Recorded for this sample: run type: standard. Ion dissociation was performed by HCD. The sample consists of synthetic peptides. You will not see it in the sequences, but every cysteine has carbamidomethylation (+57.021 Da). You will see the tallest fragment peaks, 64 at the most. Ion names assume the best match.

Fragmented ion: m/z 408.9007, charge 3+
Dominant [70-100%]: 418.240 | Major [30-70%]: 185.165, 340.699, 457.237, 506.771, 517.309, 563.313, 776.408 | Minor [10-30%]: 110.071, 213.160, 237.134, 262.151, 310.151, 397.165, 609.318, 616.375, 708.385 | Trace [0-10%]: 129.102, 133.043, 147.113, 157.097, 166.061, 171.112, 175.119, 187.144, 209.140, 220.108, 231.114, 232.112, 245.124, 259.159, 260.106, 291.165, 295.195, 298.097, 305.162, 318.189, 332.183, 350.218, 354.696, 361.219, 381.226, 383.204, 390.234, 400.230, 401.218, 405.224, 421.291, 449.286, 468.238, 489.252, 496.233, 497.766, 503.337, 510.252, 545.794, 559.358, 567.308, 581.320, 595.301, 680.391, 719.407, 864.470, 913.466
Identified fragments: 175.12 = y1; 262.15 = y2; 361.22 = y3; 418.24 = y4; 517.31 = y5; 259.16 = y5^2; 616.38 = y6; 776.41 = y7; 913.47 = y8; 457.24 = y8^2; 506.77 = y9^2; 563.31 = y10^2; 213.16 = b2; 449.29 = b4; 609.32 = b5; 305.16 = b5^2; 708.39 = b6; 354.70 = b6^2; 864.47 = b8; 245.12 = y2-17; 400.23 = y4-18; 401.22 = y4-17; 497.77 = y9-18^2; 185.17 = a2; 421.29 = a4; 581.32 = a5; 680.39 = a6; 129.10 = internal VG-28; 157.10 = internal VG; 209.14 = internal VH-28; 232.11 = internal CV-28; 237.13 = internal VH; 260.11 = internal CV; 298.10 = internal HC; 350.22 = internal LVH; 397.17 = internal VHC; 496.23 = internal VHCV; 510.25 = internal LVHC; 110.07 = imm H; 133.04 = imm C(cam)
Rank 1: VLVHCVVGVSR, probability 99%
Formula: C53H93N17O14S
Theoretical neutral mass: 1223.6809 Da
Precursor mass error: -0.5 ppm
Explained intensity: 81%
Bonds covered: 10 of 10
Measured neutral mass: 1223.680 Da
Order not shown by the fragments: none